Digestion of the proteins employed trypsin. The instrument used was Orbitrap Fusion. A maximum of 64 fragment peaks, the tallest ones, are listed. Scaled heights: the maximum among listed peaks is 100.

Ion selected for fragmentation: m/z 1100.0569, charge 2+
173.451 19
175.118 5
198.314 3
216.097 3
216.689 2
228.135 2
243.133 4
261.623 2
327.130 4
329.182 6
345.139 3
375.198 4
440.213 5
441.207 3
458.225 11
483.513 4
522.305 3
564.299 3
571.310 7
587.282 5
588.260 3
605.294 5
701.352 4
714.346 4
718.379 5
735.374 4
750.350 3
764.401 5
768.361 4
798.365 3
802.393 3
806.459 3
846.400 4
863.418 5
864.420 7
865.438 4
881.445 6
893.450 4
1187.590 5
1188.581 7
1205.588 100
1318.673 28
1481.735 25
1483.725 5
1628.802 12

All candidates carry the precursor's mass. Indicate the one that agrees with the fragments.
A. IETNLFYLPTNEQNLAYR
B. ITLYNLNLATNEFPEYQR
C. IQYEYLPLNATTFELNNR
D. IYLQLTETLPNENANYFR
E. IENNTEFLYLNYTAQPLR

A, IETNLFYLPTNEQNLAYR.

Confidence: high
Annotated peaks: y1+ 175.118; TN internal 216.097; NL internal 228.135; b2+ 243.133; ETN-H2O internal 327.130; TNL internal 329.182; ETN internal 345.139; b4-H2O+ 440.213; b4+ 458.225; y4+ 522.305; b5+ 571.310; b6-NH3+ 701.352; b6+ 718.379; y6+ 764.401; b7-H2O+ 863.418; b7-NH3+ 864.420; b7+ 881.445; y7+ 893.450; y10-H2O+ 1187.590; y10-NH3+ 1188.581; y10+ 1205.588; y11+ 1318.673; y12+ 1481.735; y13+ 1628.802